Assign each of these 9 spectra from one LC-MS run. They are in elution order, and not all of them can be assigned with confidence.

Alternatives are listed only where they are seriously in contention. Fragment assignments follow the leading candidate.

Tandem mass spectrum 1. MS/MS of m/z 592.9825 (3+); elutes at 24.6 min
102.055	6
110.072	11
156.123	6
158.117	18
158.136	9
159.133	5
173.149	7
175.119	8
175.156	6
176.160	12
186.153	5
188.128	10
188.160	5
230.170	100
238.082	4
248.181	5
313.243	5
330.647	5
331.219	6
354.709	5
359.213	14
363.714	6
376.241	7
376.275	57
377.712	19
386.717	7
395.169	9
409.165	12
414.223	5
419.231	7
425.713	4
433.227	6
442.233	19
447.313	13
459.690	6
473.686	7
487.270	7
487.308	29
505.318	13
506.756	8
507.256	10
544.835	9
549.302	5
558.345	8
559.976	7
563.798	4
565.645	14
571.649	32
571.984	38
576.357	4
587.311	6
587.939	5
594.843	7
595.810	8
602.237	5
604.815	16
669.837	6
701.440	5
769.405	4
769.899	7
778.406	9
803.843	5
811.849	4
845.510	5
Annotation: y1 at 376.275; y2 at 505.318; b2++ at 377.712; b3++ at 442.233; b4++ at 506.756; y2-H2O at 487.308; y4-CH4SO at 701.440; b3-H2O++ at 433.227; precursor-CH4SO+++ at 571.649; precursor-NH3+++ at 587.311; Imm-E at 102.055; whole tag at 230.170; precursor-CH4SO+++ isotope at 571.984
Peptide: [+229.1629]-EK[+229.1629]EELM[+15.9949]EK[+229.1629] and a calcium ion in place of two protons (+37.947 Da), position not fixed by the fragments, strong, 90%
Measured neutral mass: 1775.926 Da

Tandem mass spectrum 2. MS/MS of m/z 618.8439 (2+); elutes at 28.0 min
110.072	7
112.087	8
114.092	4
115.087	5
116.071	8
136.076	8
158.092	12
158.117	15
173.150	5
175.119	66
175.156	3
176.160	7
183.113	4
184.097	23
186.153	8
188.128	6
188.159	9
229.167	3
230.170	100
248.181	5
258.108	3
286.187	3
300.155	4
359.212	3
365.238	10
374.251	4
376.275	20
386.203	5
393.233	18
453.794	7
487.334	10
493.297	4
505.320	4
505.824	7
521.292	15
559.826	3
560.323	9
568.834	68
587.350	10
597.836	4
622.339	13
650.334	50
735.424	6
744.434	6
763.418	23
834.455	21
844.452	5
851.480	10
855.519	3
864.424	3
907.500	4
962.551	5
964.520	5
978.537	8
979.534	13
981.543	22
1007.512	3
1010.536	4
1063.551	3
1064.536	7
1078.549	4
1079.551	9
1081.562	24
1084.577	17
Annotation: y1 at 175.119; y4 at 587.350; y6 at 844.452; b1 at 393.233; b2 at 521.292; b3 at 650.334; b4 at 763.418; b5 at 834.455; y1-NH3 at 158.092; y2-NH3 at 386.203; a1 at 365.238; a2 at 493.297; a3 at 622.339; a4 at 735.424; Imm-R-NH3 at 112.087; Imm-Y at 136.076; whole tag at 230.170
Peptide: [+229.1629]-YQEIAK[+100.0160]R, strong, 90%
Explained intensity: 47%
Measured neutral mass: 1235.673 Da

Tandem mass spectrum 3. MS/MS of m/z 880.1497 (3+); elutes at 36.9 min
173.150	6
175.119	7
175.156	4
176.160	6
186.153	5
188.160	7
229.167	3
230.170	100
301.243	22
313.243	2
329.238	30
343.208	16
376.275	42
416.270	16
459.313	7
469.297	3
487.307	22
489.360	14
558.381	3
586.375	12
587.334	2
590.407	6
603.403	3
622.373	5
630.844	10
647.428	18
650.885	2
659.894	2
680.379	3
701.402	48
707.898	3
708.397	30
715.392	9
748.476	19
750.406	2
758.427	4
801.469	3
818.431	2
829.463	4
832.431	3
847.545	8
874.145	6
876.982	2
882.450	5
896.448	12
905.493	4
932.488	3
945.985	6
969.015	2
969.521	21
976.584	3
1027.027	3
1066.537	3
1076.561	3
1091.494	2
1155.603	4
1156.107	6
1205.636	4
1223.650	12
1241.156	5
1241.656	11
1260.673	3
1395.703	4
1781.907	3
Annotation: y1 at 376.275; y2 at 489.360; y3 at 590.407; y4 at 647.428; y5 at 748.476; y6 at 847.545; y7 at 976.584; y9 at 1223.650; y11 at 1395.703; y12++ at 876.982; y13++ at 905.493; y15++ at 969.521; y16++ at 1027.027; y17++ at 1076.561; y19++ at 1155.603; b1 at 329.238; b2 at 416.270; b3 at 487.307; b4 at 586.375; b5 at 701.402; b6 at 758.427; b7 at 829.463; b9++ at 622.373; b10++ at 650.885; b11++ at 708.397; b14++ at 896.448; b15++ at 945.985; y9-H2O at 1205.636; y14-NH3++ at 932.488; b3-H2O at 469.297; b18-H2O++ at 1066.537; a1 at 301.243; a3 at 459.313; a4 at 558.381; a7 at 801.469; precursor-H2O+++ at 874.145; internal-GK[+229.1629]GD at 587.334; whole tag at 230.170; y19++ isotope at 1156.107
Peptide: [+229.1629]-VSAVN[+0.9840]GAGK[+229.1629]GDSC[+57.0215]EVTGTIK[+229.1629], very strong, 99%
Explained intensity: 80%
Measured neutral mass: 2637.427 Da

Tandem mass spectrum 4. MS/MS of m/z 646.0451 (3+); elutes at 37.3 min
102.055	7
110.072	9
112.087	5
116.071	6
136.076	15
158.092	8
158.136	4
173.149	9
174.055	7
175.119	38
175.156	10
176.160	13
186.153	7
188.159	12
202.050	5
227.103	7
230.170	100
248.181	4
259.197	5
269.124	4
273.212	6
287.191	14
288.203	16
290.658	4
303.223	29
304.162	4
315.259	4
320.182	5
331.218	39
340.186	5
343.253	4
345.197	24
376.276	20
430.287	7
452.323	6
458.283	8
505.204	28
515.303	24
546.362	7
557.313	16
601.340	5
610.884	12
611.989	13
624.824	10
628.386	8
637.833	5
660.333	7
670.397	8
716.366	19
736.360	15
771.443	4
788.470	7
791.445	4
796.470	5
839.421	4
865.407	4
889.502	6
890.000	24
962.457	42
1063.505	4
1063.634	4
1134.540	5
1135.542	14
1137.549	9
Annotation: y1 at 376.276; y4++ at 452.323; y6++ at 546.362; y7++ at 610.884; y10++ at 796.470; b1 at 345.197; b2 at 458.283; b3 at 601.340; b4 at 716.366; a2 at 430.287; Imm-E at 102.055; whole tag at 230.170
Peptide: [+229.1629]-DIE[+14.0157]DESTGLK[+229.1629]K[+229.1629], weak, 40%
Measured neutral mass: 1935.113 Da

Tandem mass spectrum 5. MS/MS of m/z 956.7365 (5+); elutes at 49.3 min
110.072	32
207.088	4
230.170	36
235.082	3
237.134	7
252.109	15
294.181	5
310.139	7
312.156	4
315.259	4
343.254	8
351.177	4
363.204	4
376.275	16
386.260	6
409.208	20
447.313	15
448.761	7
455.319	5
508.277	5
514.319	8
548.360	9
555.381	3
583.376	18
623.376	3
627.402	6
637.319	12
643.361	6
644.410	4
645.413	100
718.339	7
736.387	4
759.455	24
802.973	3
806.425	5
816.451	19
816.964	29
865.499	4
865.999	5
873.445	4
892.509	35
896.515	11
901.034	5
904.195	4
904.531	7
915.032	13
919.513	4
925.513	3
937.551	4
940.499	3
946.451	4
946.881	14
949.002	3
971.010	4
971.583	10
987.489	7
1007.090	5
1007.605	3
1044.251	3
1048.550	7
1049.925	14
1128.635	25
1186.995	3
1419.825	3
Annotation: y1 at 376.275; y2 at 447.313; y3 at 548.360; y4 at 645.413; y5 at 759.455; y6 at 896.515; y6++ at 448.761; y13++ at 816.451; y16++ at 971.010; b1 at 343.254; b4 at 514.319; b5 at 643.361; b6 at 806.425; b7 at 919.513; b8 at 1048.550; b11++ at 816.964; b12++ at 865.499; b13++ at 915.032; b15++ at 1007.090; b17++ at 1128.635; b19+++ at 904.195; b20++ at 1419.825; b20+++ at 946.881; b23+++ at 1049.925; y4-H2O at 627.402; a1 at 315.259; internal-VH at 237.134; internal-HN at 252.109; internal-PPV at 294.181; internal-PPD at 310.139; internal-PVD at 312.156; internal-VHN at 351.177; internal-DPPV at 409.208; internal-PK[+229.1629] at 455.319; internal-PPVDV at 508.277; internal-PK[+229.1629]Q at 583.376; internal-PPVDVE at 637.319; internal-PK[+229.1629]QPPD at 892.509; Imm-H at 110.072; whole tag at 230.170; b12++ isotope at 865.999; b19+++ isotope at 904.531
Peptide: [+229.1629]-IGGGEYIELK[+229.1629]NPVIAQDPK[+229.1629]QPPDPPVDVEVHNPTAK[+229.1629] with an M+1 precursor, very strong, 98%
Explained intensity: 86%
Measured neutral mass: 4778.646 Da (M+1 peak)

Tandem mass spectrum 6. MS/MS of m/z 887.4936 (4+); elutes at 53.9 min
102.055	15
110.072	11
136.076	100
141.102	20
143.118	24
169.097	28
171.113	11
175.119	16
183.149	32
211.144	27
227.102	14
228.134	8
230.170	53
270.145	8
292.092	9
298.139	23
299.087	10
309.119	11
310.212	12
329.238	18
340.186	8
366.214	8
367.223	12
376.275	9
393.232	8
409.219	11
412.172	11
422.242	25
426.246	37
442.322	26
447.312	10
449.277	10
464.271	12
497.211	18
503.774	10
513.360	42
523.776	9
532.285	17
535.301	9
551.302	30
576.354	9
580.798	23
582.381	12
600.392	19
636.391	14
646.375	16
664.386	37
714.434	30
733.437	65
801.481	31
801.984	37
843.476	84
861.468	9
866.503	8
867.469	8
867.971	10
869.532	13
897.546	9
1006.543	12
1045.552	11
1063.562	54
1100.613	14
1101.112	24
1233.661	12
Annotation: y1 at 175.119; y4 at 426.246; y7 at 733.437; y7++ at 367.223; y13++ at 801.481; y19++ at 1100.613; b1 at 329.238; b2 at 442.322; b3 at 513.360; b4 at 600.392; b5 at 714.434; b6 at 843.476; b7 at 1006.543; b8 at 1063.562; b10 at 1233.661; y4-NH3 at 409.219; b4-H2O at 582.381; b8-H2O at 1045.552; internal-PA-CO at 141.102; internal-GI-CO at 143.118; internal-PA at 169.097; internal-GI at 171.113; internal-LP-CO at 183.149; internal-LP at 211.144; internal-EP at 227.102; internal-GIG at 228.134; internal-PAE at 298.139; internal-PVK[+229.1629]VSE at 869.532; Imm-E at 102.055; Imm-Y at 136.076; whole tag at 230.170; y13++ isotope at 801.984; y19++ isotope at 1101.112
Peptide: [+229.1629]-VLASNEYGIGLPAETAEPVK[+229.1629]VSEPPLPPGR with an M+1 precursor, very strong, 99%
Explained intensity: 70%
Measured neutral mass: 3545.945 Da (M+1 peak)

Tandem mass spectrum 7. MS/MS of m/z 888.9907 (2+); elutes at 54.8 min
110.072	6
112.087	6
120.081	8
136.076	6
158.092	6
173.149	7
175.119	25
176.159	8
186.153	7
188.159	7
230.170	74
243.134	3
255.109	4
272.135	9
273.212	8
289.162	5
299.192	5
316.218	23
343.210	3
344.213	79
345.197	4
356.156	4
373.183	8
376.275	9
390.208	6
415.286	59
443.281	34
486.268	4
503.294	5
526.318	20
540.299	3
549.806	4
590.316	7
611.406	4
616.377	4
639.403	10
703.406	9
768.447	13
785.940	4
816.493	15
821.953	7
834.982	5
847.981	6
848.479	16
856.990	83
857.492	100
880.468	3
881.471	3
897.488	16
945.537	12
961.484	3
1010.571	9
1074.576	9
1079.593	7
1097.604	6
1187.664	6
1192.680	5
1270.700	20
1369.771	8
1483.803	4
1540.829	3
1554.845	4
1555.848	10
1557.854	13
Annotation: none
Peptide: unknown
Measured neutral mass: 1775.967 Da

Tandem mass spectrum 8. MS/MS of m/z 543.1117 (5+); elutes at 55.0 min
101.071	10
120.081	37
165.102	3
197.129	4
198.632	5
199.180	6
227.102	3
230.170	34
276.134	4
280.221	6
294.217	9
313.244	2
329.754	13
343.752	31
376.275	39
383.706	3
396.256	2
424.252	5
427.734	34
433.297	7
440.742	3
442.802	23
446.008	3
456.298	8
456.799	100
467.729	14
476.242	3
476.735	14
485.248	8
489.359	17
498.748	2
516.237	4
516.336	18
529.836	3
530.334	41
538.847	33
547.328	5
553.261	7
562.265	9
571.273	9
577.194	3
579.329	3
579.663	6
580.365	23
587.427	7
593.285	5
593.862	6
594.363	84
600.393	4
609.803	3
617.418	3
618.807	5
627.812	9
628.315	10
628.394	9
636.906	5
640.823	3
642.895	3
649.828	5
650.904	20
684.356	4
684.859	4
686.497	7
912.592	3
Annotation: y1 at 376.275; y2 at 489.359; y3 at 617.418; y9++ at 593.285; y10++ at 649.828; b1 at 587.427; b1++ at 294.217; b2 at 686.497; b2++ at 343.752; b4 at 912.592; b4++ at 456.799; b5++ at 530.334; b6++ at 594.363; b7++ at 650.904; y3-NH3 at 600.393; y7-NH3++ at 498.748; y10-H2O++ at 640.823; internal-VP at 197.129; internal-PE at 227.102; internal-FQ at 276.134; Imm-Q at 101.071; Imm-F at 120.081; whole tag at 230.170
Peptide: [+229.1629]-K[+229.1629]VPEFQLLIGDDATAQLK[+229.1629] and a calcium ion in place of two protons (+37.947 Da), position not fixed by the fragments, strong, 90%
Measured neutral mass: 2710.522 Da

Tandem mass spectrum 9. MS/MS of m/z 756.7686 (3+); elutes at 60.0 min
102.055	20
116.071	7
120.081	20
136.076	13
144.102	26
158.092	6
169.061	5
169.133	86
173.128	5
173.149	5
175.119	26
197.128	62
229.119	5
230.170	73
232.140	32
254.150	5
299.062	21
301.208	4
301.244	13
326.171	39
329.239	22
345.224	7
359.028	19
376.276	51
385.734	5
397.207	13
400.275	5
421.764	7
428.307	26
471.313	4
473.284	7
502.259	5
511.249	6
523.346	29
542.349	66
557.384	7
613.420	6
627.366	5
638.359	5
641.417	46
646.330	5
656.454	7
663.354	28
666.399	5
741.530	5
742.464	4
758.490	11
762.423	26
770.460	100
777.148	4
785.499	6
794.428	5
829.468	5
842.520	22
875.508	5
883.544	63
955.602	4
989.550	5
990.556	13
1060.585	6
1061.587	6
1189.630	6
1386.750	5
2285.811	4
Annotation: y1 at 175.119; y2 at 232.140; y3 at 345.224; y4 at 473.284; y5 at 663.354; y6 at 762.423; y7 at 875.508; y8 at 989.550; y9 at 1060.585; y10 at 1189.630; b1 at 329.239; b2 at 428.307; b3 at 542.349; b4 at 641.417; b5 at 770.460; b6 at 883.544; y1-NH3 at 158.092; y5-NH3 at 646.330; a1 at 301.244; a4 at 613.420; a5 at 742.464; internal-PV-CO at 169.133; internal-PV at 197.128; internal-VE at 229.119; internal-PVE at 326.171; internal-PVEA at 397.207; internal-PVEAN at 511.249; Imm-E at 102.055; whole tag at 230.170; y9 isotope at 1061.587
Peptide: [+229.1629]-VVNVELPVEANLVW[+3.9949]QLGR, strong, 90%
Explained intensity: 70%
Measured neutral mass: 2267.284 Da

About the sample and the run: The analysed material came from Mus musculus. Conditions of this sample: strain: C57BL/6 background; material: tibialis anterior muscle; health: mixed: healthy and Duchenne muscular dystrophy models; multiplexed genotypes: wild type, mdx, mdx52 (3 mice each); fraction: IEF fraction 51. Proteins were proteolysed with trypsin. Fragmentation: HCD; instrument: Q Exactive.